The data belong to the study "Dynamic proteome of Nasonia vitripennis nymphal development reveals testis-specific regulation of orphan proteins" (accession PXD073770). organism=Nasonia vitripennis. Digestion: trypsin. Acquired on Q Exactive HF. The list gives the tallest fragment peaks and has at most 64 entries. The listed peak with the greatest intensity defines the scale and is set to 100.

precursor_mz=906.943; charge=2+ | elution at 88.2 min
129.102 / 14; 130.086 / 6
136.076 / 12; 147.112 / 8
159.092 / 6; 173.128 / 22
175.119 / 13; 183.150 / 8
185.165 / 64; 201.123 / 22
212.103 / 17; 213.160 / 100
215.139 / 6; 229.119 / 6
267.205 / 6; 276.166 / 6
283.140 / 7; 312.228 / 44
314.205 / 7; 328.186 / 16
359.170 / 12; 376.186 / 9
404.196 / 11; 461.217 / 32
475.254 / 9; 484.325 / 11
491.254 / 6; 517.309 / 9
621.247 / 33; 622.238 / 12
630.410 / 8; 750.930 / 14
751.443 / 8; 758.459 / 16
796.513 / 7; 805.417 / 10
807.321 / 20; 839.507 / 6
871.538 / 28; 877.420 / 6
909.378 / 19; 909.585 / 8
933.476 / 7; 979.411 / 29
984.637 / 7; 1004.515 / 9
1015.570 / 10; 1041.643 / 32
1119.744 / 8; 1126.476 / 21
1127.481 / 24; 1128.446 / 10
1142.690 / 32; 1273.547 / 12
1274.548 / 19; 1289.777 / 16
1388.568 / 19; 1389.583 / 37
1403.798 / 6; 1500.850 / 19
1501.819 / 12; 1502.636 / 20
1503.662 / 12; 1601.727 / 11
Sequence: LVVIDFFATWC(+57.02)GPC(+57.02)K
Probability: 99%
Modified residues: carbamidomethylation on C11 and carbamidomethylation on C14 | Chemical formula: C85H125N19O21S2 | Matched intensity: 48% | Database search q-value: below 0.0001 | Precursor neutral mass: 1811.871 Da | Order not fixed by the main ion series: L1-V2, A8-T9, P13-C14
Assignments: y1 147.11; y3 404.20; y4 461.22; y5 621.25; y6 807.32; y8 979.41; y9 1126.48; y10 1273.55; y11 1388.57; b2 213.16; b3 312.23; y1-H2O 129.10; y1-NH3 130.09; a2 185.17; int. VID 328.19; int. ATW 359.17; int. IDF 376.19; int. VIDF 475.25; imm. W 159.09; y9 iso1 1127.48; y10 iso1 1274.55